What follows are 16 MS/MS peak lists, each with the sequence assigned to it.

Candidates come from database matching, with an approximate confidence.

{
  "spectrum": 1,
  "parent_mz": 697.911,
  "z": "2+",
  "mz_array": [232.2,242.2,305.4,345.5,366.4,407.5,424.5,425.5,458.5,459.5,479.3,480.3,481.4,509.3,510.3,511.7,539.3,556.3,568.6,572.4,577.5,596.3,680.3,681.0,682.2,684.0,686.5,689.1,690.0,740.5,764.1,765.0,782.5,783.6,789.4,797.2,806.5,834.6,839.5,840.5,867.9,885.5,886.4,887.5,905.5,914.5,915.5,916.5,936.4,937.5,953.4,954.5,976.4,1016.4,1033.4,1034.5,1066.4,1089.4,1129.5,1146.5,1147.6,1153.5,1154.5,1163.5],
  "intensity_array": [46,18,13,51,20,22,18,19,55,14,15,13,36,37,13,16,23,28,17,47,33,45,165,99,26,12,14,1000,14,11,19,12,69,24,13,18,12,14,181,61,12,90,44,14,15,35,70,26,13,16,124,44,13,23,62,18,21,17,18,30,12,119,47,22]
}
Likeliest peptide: QISLNGPLNIIGR
Assignment confidence: 99%
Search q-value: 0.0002; Neutral mass: 1393.807 Da
Peak annotations:
* 689.1 = precursor-18^2+
* 839.5 = y(8)
* 953.4 = y(9)
* 1153.5 = y(11)
* 782.5 = y(7)
* 840.5 = y(8) M+1
* 458.5 = y(4)
* 1154.5 = y(11) M+1
* 572.4 = y(5)
* 232.2 = y(2)
* 596.3 = b(6)-17
* 954.5 = y(9) M+1
* 577.5 = y(11)^2+
* 556.3 = b(5)
* 783.6 = y(7) M+1
* 539.3 = b(5)-17
* 459.5 = y(4) M+1

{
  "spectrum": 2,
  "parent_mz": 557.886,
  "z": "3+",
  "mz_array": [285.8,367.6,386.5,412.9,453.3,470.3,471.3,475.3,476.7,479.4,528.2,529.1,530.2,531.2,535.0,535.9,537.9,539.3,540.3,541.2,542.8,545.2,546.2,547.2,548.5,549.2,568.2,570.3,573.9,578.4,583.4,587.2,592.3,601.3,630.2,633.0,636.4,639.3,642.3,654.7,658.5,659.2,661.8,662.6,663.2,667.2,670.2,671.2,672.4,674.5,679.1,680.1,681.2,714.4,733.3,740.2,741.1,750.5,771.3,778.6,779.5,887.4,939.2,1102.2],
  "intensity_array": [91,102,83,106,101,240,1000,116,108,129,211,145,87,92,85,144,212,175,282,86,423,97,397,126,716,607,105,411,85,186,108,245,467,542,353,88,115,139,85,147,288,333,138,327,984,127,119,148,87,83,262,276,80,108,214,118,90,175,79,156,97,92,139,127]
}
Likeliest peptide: C[Methylthio]KMETNADYVFC[Methylthio]R
Assignment confidence: 99%
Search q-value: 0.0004; From protein: Uncharacterized protein (BEMITA_LOCUS3107, A0A9P0F0W8); Neutral mass: 1670.636 Da
Peak annotations:
* 471.3 = y(3)
* 601.3 = b(10)^2+
* 592.3 = b(10)-18^2+
* 542.8 = b(9)-18^2+
* 570.3 = y(4)
* 470.3 = b(8)^2+
* 733.3 = y(5)
* 939.2 = b(8)
* 639.3 = b(5)
* 1102.2 = b(9)
* 412.9 = b(7)^2+
* 568.2 = y(9)^2+
* 285.8 = y(4)^2+

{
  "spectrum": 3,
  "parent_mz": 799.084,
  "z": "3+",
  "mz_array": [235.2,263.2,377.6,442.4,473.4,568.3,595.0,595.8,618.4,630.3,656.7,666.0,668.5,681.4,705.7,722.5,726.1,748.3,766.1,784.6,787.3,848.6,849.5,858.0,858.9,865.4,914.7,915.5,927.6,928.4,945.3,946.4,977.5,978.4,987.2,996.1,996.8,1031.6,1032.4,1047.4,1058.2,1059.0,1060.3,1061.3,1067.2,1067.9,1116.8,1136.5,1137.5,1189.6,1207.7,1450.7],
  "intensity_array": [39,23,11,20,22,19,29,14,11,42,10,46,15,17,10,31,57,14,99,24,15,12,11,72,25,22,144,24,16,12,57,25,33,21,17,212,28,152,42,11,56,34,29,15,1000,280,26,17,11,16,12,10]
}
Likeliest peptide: YVAAYLLASLAAKDPTEEDINK
Assignment confidence: 99%
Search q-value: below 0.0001; From protein: Large ribosomal subunit protein P2 (BEMITA_LOCUS4854, A0A9P0EZK1); Neutral mass: 2394.230 Da
Peak annotations:
* 1067.2 = y(20)^2+
* 1067.9 = b(20)^2+
* 996.1 = y(18)^2+
* 1031.6 = y(19)^2+
* 914.7 = y(17)^2+
* 766.1 = y(14)^2+
* 858.0 = y(16)^2+
* 726.1 = b(14)^2+
* 1058.2 = y(20)-18^2+
* 666.0 = y(12)^2+
* 630.3 = y(11)^2+
* 235.2 = a(2)
* 722.5 = y(13)^2+
* 1060.3 = y(9)
* 595.0 = y(10)^2+
* 263.2 = b(2)
* 473.4 = y(8)^2+
* 865.4 = b(8)
* 1061.3 = y(9) M+1
* 1207.7 = b(12)

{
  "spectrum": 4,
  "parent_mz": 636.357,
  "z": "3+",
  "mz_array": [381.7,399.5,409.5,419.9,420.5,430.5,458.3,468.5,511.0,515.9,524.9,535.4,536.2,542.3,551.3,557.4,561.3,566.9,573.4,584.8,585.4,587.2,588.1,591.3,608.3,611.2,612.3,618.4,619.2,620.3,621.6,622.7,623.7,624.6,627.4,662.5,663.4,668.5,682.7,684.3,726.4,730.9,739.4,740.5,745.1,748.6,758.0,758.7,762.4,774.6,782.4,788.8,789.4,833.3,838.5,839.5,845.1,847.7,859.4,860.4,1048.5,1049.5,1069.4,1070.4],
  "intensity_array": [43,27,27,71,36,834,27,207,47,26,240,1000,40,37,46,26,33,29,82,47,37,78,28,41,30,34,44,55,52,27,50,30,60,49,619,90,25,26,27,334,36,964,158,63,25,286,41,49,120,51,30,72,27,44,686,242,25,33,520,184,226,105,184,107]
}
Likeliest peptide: KLSEPLAVPLPPEVIC[Methylthio]R
Assignment confidence: 99%
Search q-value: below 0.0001; From protein: Mesencephalic astrocyte-derived neurotrophic factor homolog (BEMITA_LOCUS3657, A0A9P0A6D9); Neutral mass: 1906.049 Da
Peak annotations:
* 535.4 = y(9)^2+
* 430.5 = y(7)^2+
* 838.5 = b(8)
* 859.4 = y(7)
* 839.5 = b(8) M+1
* 524.9 = b(10)^2+
* 1048.5 = b(10)
* 468.5 = b(9)^2+
* 1069.4 = y(9)
* 860.4 = y(7) M+1
* 739.4 = b(7)
* 762.4 = y(6)
* 1070.4 = y(9) M+1
* 1049.5 = b(10) M+1
* 573.4 = b(11)^2+
* 740.5 = b(7) M+1
* 584.8 = y(10)^2+
* 458.3 = b(4)

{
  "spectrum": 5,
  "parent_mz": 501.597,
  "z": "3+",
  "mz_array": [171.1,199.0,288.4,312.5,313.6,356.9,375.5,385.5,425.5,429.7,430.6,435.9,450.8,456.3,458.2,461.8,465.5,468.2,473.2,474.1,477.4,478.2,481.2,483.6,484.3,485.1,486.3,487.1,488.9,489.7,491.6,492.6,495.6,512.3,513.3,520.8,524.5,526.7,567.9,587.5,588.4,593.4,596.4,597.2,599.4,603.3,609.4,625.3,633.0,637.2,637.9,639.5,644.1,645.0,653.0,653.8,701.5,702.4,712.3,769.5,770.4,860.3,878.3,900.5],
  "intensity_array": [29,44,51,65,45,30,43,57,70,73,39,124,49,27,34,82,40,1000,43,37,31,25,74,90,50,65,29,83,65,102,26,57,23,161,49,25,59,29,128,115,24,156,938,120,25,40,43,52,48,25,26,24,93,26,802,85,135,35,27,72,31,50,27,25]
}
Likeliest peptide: TPIGSFMGSLSHLR
Assignment confidence: 99%
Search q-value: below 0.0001; From protein: Uncharacterized protein (BEMITA_LOCUS13240, A0A9P0AI06); Neutral mass: 1501.769 Da
Peak annotations:
* 468.2 = y(13)^3+
* 596.4 = y(11)^2+
* 653.0 = y(12)^2+
* 512.3 = y(4)
* 701.5 = y(13)^2+
* 567.9 = y(10)^2+
* 435.9 = y(12)^3+
* 587.5 = y(11)-18^2+
* 644.1 = y(12)-18^2+
* 769.5 = y(7)
* 425.5 = y(3)
* 524.5 = y(9)^2+
* 385.5 = y(7)^2+
* 625.3 = y(5)
* 288.4 = y(2)
* 513.3 = y(4) M+1
* 450.8 = y(8)^2+
* 603.3 = b(6)
* 770.4 = y(7) M+1
* 456.3 = b(5)
* 900.5 = y(8)

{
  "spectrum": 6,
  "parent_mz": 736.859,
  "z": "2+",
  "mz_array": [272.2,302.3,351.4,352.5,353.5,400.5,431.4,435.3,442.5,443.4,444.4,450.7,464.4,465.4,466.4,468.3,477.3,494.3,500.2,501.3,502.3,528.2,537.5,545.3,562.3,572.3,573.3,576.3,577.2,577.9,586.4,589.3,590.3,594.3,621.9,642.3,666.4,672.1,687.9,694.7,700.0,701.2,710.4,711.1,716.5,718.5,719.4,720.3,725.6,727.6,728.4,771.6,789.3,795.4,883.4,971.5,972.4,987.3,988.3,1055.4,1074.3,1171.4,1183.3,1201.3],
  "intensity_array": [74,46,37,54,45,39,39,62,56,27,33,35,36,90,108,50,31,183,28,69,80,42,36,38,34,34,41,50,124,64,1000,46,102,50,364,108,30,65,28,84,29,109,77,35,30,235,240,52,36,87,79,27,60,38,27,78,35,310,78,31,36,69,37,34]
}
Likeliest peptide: ETAPSPTFNQQPR
Assignment confidence: 99%
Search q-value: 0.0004; From protein: PDZ domain-containing protein (BEMITA_LOCUS6647, A0A9P0A9I9); Neutral mass: 1471.703 Da
Peak annotations:
* 586.4 = y(10)^2+
* 621.9 = y(11)^2+
* 987.3 = y(8)
* 494.3 = y(8)^2+
* 577.2 = y(10)-18^2+
* 642.3 = y(5)
* 727.6 = precursor-18^2+
* 988.3 = y(8) M+1
* 272.2 = y(2)
* 789.3 = y(6)
* 468.3 = b(5)-18
* 528.2 = y(4)
* 1201.3 = b(11)
* 1055.4 = b(10)-18
* 666.4 = b(7)-18

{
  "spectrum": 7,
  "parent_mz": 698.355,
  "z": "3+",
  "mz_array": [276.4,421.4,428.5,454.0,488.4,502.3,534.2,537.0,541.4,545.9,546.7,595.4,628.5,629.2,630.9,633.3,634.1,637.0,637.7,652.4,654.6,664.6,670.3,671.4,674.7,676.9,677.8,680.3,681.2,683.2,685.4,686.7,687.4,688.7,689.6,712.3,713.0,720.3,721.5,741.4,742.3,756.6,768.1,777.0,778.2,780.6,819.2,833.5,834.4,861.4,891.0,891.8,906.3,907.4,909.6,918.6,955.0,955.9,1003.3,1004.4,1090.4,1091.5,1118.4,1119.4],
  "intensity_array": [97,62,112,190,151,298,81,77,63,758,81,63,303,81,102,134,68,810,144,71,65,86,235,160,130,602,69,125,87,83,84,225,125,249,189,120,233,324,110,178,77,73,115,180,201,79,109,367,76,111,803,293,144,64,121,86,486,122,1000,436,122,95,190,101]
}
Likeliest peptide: ALKDLEAPHDPSVSVEETR
Assignment confidence: 99%
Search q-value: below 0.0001; From protein: Dynamin-type G domain-containing protein (BEMITA_LOCUS6268, A0A9P0F0W2); Neutral mass: 2092.043 Da
Peak annotations:
* 1003.3 = y(9)
* 637.0 = y(17)^3+
* 891.0 = y(16)^2+
* 545.9 = b(10)^2+
* 676.9 = y(12)^2+
* 955.0 = y(17)^2+
* 1004.4 = y(9) M+1
* 833.5 = y(15)^2+
* 720.3 = y(6)
* 628.5 = y(11)^2+
* 502.3 = y(9)^2+
* 670.3 = b(6)
* 1118.4 = y(10)
* 777.0 = y(14)^2+
* 741.4 = b(7)
* 488.4 = b(9)^2+
* 637.7 = b(12)^2+
* 906.3 = y(8)
* 633.3 = y(5)
* 1090.4 = b(10)
* 909.6 = b(17)^2+
* 712.3 = y(13)^2+
* 721.5 = y(6) M+1
* 1119.4 = y(10) M+1
* 1091.5 = b(10) M+1
* 534.2 = y(4)
* 780.6 = b(15)^2+
* 742.3 = b(7) M+1
* 652.4 = b(6)-18
* 634.1 = y(5) M+1
* 907.4 = y(8) M+1
* 541.4 = b(5)

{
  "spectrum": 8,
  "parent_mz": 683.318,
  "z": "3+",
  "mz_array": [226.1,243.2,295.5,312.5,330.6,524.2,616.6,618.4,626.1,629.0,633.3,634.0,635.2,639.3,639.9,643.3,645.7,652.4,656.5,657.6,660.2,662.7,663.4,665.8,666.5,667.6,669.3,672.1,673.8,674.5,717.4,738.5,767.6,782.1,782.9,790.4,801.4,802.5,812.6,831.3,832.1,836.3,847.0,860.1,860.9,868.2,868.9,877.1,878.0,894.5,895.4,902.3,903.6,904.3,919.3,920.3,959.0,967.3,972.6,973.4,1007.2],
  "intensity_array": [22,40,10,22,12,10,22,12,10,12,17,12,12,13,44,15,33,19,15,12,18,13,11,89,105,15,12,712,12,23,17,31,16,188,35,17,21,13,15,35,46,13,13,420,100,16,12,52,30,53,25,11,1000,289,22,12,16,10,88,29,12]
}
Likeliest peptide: NQSGVSEDALKEFSMMFK
Assignment confidence: 99%
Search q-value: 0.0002; From protein: EF-hand domain-containing protein (BEMITA_LOCUS213, A0AAI8UUF8); Neutral mass: 2046.932 Da
Peak annotations:
* 903.6 = y(16)^2+
* 860.1 = y(15)^2+
* 782.1 = y(13)^2+
* 665.8 = y(11)-17^2+
* 894.5 = y(16)-18^2+
* 243.2 = b(2)
* 831.3 = y(14)^2+
* 919.3 = y(7)
* 226.1 = b(2)-17
* 616.6 = y(10)^2+
* 920.3 = y(7) M+1

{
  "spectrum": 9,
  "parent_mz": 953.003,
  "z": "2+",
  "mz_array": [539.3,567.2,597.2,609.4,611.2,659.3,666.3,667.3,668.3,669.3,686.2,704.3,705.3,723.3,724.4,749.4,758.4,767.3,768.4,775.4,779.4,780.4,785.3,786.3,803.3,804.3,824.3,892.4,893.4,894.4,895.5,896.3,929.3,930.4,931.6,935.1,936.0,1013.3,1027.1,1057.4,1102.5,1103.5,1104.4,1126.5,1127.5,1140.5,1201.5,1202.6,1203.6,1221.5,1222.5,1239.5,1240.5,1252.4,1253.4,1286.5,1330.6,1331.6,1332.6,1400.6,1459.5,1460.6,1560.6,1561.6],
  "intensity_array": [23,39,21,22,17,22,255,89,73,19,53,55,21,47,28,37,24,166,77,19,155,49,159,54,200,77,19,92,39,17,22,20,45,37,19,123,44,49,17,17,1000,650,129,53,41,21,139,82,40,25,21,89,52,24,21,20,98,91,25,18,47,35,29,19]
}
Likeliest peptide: VGSTTEEVPIIIGGEEFK
Assignment confidence: 90%
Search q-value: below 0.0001; From protein: Multifunctional fusion protein (BEMITA_LOCUS764, A0A7S5HGP2); Neutral mass: 1903.991 Da
Peak annotations:
* 1102.5 = y(10)
* 1103.5 = y(10) M+1
* 666.3 = y(6)
* 803.3 = b(8)
* 785.3 = b(8)-18
* 779.4 = y(7)
* 1201.5 = y(11)
* 1330.6 = y(12)
* 892.4 = y(8)
* 1331.6 = y(12) M+1
* 1239.5 = b(12)
* 667.3 = y(6) M+1
* 1202.6 = y(11) M+1
* 804.3 = b(8) M+1
* 704.3 = b(7)
* 786.3 = b(8)-18 M+1
* 686.2 = b(7)-18
* 1126.5 = b(11)
* 1240.5 = b(12) M+1
* 1013.3 = b(10)
* 780.4 = y(7) M+1
* 1127.5 = b(11) M+1
* 893.4 = y(8) M+1
* 1560.6 = y(14)
* 705.3 = b(7) M+1
* 1561.6 = y(14) M+1

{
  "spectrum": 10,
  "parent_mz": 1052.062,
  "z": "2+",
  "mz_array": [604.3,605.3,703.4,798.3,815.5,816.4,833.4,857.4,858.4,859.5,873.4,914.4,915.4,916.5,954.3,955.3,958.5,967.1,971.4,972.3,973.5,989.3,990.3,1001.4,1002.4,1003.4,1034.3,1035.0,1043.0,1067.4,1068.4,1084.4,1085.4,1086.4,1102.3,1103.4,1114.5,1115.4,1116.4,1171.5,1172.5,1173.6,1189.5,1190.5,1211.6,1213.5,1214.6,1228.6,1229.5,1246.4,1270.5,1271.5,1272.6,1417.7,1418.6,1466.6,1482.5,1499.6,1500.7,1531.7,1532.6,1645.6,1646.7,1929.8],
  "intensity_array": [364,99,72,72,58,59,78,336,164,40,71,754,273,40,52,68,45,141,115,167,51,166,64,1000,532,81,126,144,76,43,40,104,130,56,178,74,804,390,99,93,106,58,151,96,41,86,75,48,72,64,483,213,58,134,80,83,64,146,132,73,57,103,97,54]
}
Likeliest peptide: AVSSINNFGVISGPGVTTQVR
Assignment confidence: 99%
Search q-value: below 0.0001; From protein: Cytochrome b-c1 complex subunit Rieske, mitochondrial (BEMITA_LOCUS2088, A0A9P0A266); Neutral mass: 2102.109 Da
Peak annotations:
* 1001.4 = y(10)
* 1114.5 = y(11)
* 914.4 = y(9)
* 1002.4 = y(10) M+1
* 1270.5 = y(13)
* 1115.4 = y(11) M+1
* 604.3 = y(5)
* 857.4 = y(8)
* 915.4 = y(9) M+1
* 1271.5 = y(13) M+1
* 1102.3 = b(11)
* 972.3 = b(10)-17
* 989.3 = b(10)
* 858.4 = y(8) M+1
* 1189.5 = b(12)
* 1499.6 = b(16)
* 967.1 = y(19)^2+
* 1417.7 = y(14)
* 1500.7 = b(16) M+1
* 1085.4 = b(11)-17
* 971.4 = b(10)-18
* 1172.5 = b(12)-17
* 1084.4 = b(11)-18
* 1645.6 = y(16)
* 605.3 = y(5) M+1
* 1646.7 = y(16) M+1
* 1190.5 = b(12) M+1
* 1171.5 = b(12)-18
* 1213.5 = y(12)
* 1418.6 = y(14) M+1
* 833.4 = b(8)
* 1043.0 = precursor-18^2+
* 1214.6 = y(12) M+1
* 1103.4 = b(11) M+1
* 1531.7 = y(15)
* 1229.5 = b(13)-17
* 703.4 = y(6)
* 873.4 = b(9)-17
* 1482.5 = b(16)-17
* 990.3 = b(10) M+1
* 1246.4 = b(13)
* 816.4 = b(8)-17
* 1173.6 = b(12)-17 M+1
* 1532.6 = y(15) M+1
* 1086.4 = b(11)-17 M+1
* 973.5 = b(10)-17 M+1
* 1228.6 = b(13)-18

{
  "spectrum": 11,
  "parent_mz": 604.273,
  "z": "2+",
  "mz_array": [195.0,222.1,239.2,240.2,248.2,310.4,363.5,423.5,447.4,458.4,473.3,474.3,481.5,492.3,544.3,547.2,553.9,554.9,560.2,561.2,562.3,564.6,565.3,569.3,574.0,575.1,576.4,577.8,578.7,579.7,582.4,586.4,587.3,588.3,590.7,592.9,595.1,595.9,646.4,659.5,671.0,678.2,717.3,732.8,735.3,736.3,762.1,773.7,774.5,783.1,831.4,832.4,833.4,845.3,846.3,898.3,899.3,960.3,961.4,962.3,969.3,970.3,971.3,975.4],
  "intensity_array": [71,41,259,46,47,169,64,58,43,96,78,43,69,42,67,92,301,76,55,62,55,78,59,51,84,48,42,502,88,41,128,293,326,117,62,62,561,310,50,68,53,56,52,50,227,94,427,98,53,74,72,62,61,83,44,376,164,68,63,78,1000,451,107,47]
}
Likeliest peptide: THAYGWESEK
Assignment confidence: 99%
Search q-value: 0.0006; From protein: cysteine desulfurase (BEMITA_LOCUS7456, A0A9P0ABZ6); Neutral mass: 1206.531 Da
Peak annotations:
* 969.3 = y(8)
* 595.1 = precursor-18^2+
* 970.3 = y(8) M+1
* 898.3 = y(7)
* 553.9 = y(9)^2+
* 239.2 = b(2)
* 735.3 = y(6)
* 310.4 = b(3)
* 899.3 = y(7) M+1
* 736.3 = y(6) M+1
* 845.3 = b(7)
* 473.3 = b(4)
* 678.2 = y(5)
* 717.3 = y(6)-18
* 846.3 = b(7) M+1
* 492.3 = y(4)

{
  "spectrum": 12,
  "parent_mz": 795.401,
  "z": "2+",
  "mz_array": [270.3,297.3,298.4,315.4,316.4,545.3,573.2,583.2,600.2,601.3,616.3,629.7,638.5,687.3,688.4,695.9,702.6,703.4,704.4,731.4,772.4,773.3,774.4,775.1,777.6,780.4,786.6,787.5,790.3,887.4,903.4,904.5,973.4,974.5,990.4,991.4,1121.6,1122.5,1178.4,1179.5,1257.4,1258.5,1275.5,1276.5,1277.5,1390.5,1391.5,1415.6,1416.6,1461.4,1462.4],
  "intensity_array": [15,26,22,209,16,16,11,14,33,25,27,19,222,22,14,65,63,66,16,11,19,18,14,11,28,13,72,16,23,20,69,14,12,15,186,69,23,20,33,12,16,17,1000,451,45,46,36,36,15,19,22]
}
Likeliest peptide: KADPGMSLSSAQLER
Assignment confidence: 99%
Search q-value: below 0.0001; From protein: Troponin T (BEMITA_LOCUS5812, A0A9P0C9B1); Neutral mass: 1588.787 Da
Peak annotations:
* 1275.5 = y(12)
* 1276.5 = y(12) M+1
* 638.5 = y(12)^2+
* 315.4 = b(3)
* 990.4 = y(9)
* 991.4 = y(9) M+1
* 903.4 = y(8)
* 703.4 = y(6)
* 695.9 = y(13)^2+
* 1390.5 = y(13)
* 1415.6 = b(14)
* 1391.5 = y(13) M+1
* 600.2 = b(6)
* 1178.4 = y(11)
* 616.3 = y(5)
* 1121.6 = y(10)
* 790.3 = y(7)
* 687.3 = b(7)
* 887.4 = b(9)
* 1122.5 = y(10) M+1
* 704.4 = y(6) M+1
* 1416.6 = b(14) M+1
* 904.5 = y(8) M+1
* 1179.5 = y(11) M+1

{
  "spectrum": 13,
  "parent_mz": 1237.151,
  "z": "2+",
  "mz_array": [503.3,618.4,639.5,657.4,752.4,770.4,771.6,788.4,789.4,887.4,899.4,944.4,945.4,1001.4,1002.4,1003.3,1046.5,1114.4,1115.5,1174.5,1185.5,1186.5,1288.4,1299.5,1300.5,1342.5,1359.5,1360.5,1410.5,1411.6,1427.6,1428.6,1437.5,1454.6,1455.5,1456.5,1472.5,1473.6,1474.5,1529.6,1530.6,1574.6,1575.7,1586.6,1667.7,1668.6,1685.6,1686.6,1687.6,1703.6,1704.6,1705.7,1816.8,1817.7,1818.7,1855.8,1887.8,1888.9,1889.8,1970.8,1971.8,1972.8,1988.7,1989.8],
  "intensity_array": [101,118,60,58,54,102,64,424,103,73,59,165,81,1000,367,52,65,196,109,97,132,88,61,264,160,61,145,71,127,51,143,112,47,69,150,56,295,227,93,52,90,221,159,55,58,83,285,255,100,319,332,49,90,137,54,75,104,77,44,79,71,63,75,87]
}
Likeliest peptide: LGSQVTAIEFQNAIGGVGIDGEVAK
Assignment confidence: 99%
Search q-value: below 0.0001; From protein: Dihydrolipoyl dehydrogenase (BEMITA_LOCUS11262, A0A7S5HGS6); Neutral mass: 2472.287 Da
Peak annotations:
* 1001.4 = y(11)
* 788.4 = y(8)
* 1002.4 = y(11) M+1
* 1704.6 = y(17) M+1
* 1703.6 = y(17)
* 1472.5 = b(14)
* 1685.6 = b(17) or y(17)-18
* 1299.5 = y(14)
* 1473.6 = b(14) M+1
* 1574.6 = y(16)
* 1114.4 = y(12)
* 944.4 = y(10)
* 1300.5 = y(14) M+1
* 1575.7 = y(16) M+1
* 1455.5 = b(14)-17
* 1359.5 = b(13)
* 1427.6 = y(15)
* 1185.5 = y(13)
* 1410.5 = y(15)-17
* 1428.6 = y(15) M+1
* 1115.5 = y(12) M+1
* 1887.8 = y(19)
* 789.4 = y(8) M+1
* 770.4 = b(8)
* 503.3 = y(5)
* 1174.5 = b(11)
* 1816.8 = y(18)
* 1186.5 = y(13) M+1
* 1989.8 = y(20) M+1
* 1668.6 = b(17)-17
* 945.4 = y(10) M+1
* 1888.9 = y(19) M+1
* 1988.7 = y(20)
* 1855.8 = b(19)
* 887.4 = y(9)
* 1360.5 = b(13) M+1
* 1454.6 = b(14)-18
* 1046.5 = b(10)
* 1288.4 = b(12)
* 1342.5 = b(13)-17
* 899.4 = b(9)
* 1667.7 = b(17)-18
* 1456.5 = b(14)-17 M+1
* 1586.6 = b(16)
* 752.4 = b(8)-18
* 1529.6 = b(15)
* 1411.6 = y(15)-17 M+1

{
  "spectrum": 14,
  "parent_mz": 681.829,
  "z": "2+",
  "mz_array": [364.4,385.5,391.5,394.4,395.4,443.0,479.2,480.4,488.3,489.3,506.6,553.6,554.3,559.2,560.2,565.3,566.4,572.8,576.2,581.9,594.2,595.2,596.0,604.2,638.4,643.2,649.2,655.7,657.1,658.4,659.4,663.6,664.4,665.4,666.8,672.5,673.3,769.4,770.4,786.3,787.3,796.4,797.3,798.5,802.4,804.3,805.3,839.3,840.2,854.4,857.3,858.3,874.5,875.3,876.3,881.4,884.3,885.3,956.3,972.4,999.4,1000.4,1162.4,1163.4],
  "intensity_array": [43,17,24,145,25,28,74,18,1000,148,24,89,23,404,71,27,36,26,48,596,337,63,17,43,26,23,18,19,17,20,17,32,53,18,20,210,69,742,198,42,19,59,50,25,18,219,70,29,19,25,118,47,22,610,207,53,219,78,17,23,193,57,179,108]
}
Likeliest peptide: SIYDDPIAPSER
Assignment confidence: 99%
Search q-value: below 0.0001; From protein: Myofilin (BEMITA_LOCUS5618, A0A9P0AAH1); Neutral mass: 1361.643 Da
Peak annotations:
* 488.3 = y(4)
* 769.4 = y(7)
* 875.3 = b(8)
* 581.9 = y(10)^2+
* 559.2 = y(5)
* 594.2 = b(5)
* 884.3 = y(8)
* 804.3 = b(7)
* 876.3 = b(8) M+1
* 770.4 = y(7) M+1
* 999.4 = y(9)
* 1162.4 = y(10)
* 489.3 = y(4) M+1
* 857.3 = b(8)-18
* 1163.4 = y(10) M+1
* 885.3 = y(8) M+1
* 479.2 = b(4)
* 560.2 = y(5) M+1
* 805.3 = b(7) M+1
* 595.2 = b(5) M+1
* 1000.4 = y(9) M+1
* 576.2 = b(5)-18
* 858.3 = b(8)-18 M+1
* 786.3 = b(7)-18
* 638.4 = y(11)^2+
* 972.4 = b(9)
* 480.4 = b(4) M+1

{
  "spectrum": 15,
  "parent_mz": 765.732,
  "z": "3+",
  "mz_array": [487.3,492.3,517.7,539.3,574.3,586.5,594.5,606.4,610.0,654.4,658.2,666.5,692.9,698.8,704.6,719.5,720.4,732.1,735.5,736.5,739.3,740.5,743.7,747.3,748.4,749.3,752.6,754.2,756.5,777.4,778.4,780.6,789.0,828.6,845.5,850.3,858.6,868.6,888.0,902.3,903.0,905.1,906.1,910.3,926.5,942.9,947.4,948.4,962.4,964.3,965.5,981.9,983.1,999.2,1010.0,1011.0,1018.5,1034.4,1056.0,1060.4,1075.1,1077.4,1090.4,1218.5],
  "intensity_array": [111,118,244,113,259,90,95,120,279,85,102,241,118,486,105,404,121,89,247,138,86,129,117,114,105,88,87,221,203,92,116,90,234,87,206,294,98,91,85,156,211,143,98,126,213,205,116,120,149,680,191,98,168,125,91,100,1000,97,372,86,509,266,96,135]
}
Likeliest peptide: LAPPLNINEQQLNDC[Methylthio]VNIIK
Assignment confidence: 99%
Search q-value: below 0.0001; From protein: Ornithine aminotransferase (BEMITA_LOCUS4368, A0A9P0A677); Neutral mass: 2294.174 Da
Peak annotations:
* 1018.5 = b(18)^2+
* 964.3 = y(8)
* 1075.1 = b(19)^2+
* 719.5 = b(7)
* 1056.0 = y(18)^2+
* 850.3 = y(7)
* 610.0 = b(11)^2+
* 1077.4 = y(9)
* 735.5 = y(6)
* 666.5 = b(12)^2+
* 789.0 = y(13)^2+
* 845.5 = y(14)^2+
* 965.5 = y(8) M+1
* 902.3 = y(15)^2+
* 962.4 = b(9)
* 905.1 = b(16)^2+
* 736.5 = y(6) M+1
* 1218.5 = b(11)
* 720.4 = b(7) M+1
* 492.3 = b(5)
* 487.3 = y(4)
* 1090.4 = b(10)
* 586.5 = y(5)
* 732.1 = y(12)^2+
* 1060.4 = y(9)-17

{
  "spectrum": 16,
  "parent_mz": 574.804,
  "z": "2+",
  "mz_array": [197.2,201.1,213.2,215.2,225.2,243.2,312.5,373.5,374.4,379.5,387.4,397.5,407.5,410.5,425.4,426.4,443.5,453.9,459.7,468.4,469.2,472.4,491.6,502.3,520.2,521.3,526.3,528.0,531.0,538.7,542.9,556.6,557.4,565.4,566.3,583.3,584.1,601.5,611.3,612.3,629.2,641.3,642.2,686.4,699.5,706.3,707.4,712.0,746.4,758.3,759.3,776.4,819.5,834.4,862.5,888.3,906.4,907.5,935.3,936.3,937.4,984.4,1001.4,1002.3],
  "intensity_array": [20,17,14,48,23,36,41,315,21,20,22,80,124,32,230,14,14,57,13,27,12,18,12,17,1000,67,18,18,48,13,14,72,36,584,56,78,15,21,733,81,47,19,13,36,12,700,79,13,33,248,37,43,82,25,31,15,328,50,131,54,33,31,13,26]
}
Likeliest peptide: EISLWFPEK
Assignment confidence: 99%
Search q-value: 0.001; From protein: Nucleoside diphosphate kinase (BEMITA_LOCUS9747, A0A9P0AE04); Neutral mass: 1147.593 Da
Peak annotations:
* 520.2 = y(4)
* 611.3 = b(5)-18
* 706.3 = y(5)
* 565.4 = precursor-18^2+
* 906.4 = y(7)
* 373.5 = y(3)
* 758.3 = b(6)-18
* 425.4 = b(4)-18
* 819.5 = y(6)
* 612.3 = b(5)-18 M+1
* 707.4 = y(5) M+1
* 521.3 = y(4) M+1
* 453.9 = y(7)^2+
* 907.5 = y(7) M+1
* 215.2 = a(2)
* 629.2 = b(5)
* 776.4 = b(6)
* 759.3 = b(6)-18 M+1
* 243.2 = b(2)
* 984.4 = b(8)-18
* 225.2 = b(2)-18
* 374.4 = y(3) M+1
* 426.4 = b(4)-18 M+1

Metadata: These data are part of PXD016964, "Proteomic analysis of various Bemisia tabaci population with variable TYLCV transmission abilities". Organism of origin: Bemisia tabaci. Whole-body proteomes of nine laboratory-reared whitefly populations from two cryptic species (MEAM1 and MED) differing in their ability to transmit Tomato yellow leaf curl virus were compared. The aim was to find insect and bacterial symbiont proteins associated with efficient virus transmission, with three biological and three technical replicates per population. The proteins were cleaved with trypsin. Acquisition was done on LTQ Orbitrap Velos. MS2 resolution: low (0.5 m/z tolerance).